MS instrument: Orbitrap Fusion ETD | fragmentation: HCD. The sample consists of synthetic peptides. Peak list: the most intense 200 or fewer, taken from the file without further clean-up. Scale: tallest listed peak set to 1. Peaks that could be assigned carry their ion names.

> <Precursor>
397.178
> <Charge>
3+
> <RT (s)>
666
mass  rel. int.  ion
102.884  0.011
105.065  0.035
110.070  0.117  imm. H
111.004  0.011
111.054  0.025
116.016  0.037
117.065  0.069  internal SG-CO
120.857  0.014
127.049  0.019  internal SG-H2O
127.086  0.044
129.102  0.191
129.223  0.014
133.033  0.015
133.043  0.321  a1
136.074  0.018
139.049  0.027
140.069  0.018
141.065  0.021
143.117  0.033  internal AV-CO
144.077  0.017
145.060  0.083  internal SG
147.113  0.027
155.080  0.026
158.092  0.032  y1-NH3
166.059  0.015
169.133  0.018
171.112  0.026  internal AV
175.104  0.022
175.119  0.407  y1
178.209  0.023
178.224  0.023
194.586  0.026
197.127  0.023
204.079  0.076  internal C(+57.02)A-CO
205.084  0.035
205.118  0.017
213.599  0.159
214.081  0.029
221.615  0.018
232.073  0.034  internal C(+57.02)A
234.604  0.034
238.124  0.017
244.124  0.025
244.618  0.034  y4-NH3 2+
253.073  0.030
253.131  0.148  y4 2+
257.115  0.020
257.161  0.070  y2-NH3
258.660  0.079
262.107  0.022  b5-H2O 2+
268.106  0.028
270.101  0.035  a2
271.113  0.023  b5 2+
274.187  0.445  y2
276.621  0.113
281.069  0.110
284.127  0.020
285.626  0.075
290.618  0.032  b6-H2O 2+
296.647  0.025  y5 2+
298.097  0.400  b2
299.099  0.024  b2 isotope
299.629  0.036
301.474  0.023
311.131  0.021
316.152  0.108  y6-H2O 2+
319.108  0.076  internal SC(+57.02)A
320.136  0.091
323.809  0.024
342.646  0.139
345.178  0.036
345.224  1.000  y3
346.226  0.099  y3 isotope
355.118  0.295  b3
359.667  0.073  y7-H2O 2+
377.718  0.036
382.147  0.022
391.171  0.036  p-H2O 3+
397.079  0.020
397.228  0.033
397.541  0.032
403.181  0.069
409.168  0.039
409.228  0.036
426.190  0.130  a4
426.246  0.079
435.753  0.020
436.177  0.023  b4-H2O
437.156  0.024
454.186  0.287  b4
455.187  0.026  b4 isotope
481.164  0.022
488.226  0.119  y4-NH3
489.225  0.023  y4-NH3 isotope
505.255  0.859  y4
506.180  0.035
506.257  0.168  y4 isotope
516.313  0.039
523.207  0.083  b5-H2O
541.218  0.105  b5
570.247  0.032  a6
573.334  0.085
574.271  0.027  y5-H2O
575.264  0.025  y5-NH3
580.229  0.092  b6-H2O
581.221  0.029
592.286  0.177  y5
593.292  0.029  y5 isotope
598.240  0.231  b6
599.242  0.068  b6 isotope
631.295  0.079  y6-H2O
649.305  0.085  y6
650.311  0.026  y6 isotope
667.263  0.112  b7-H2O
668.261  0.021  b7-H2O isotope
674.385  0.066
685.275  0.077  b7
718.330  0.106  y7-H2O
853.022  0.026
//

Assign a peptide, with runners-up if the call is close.
C(+57.02)HGVSGSC(+57.02)AVR (prob. 99%)

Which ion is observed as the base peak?
At m/z 345.224 the ion is y3, which denotes the last 3 residues (AVR), charge 1+.

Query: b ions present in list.
b2, b3, b4, b5, b6 and b7.